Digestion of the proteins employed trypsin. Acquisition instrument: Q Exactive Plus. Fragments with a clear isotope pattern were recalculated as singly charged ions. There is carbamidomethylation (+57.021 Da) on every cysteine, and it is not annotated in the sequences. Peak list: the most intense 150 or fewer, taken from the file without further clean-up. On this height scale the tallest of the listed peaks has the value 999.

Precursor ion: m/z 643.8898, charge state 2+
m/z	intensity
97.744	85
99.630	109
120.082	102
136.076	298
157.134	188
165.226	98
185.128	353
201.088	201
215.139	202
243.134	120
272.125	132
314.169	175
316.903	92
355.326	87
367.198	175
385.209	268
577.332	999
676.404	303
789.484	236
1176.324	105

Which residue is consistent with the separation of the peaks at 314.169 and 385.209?
Subtraction gives 71.040, which matches the residue mass of alanine (A) (71.037).

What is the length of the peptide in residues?
Residues: 12.

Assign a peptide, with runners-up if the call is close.
IAEAILVPIYGK
P(correct): 99%
Lower-ranked matches: none in contention

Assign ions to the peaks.
y5 at 577.332, b2 at 185.128, y6 at 676.404, imm(Y) at 136.076, b4 at 385.209, y7 at 789.484, AE internal at 201.088, a2 at 157.134, y3 at 367.198, b3 at 314.169, AEA internal at 272.125

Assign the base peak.
The ion observed at m/z 577.332 is y5. It represents the last 5 residues (PIYGK), charge 1+.

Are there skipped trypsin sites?
No missed cleavages.

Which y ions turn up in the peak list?
y3, y5, y6 and y7.

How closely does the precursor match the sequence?
A theoretical m/z of 643.8896 puts the error at +0.4 ppm.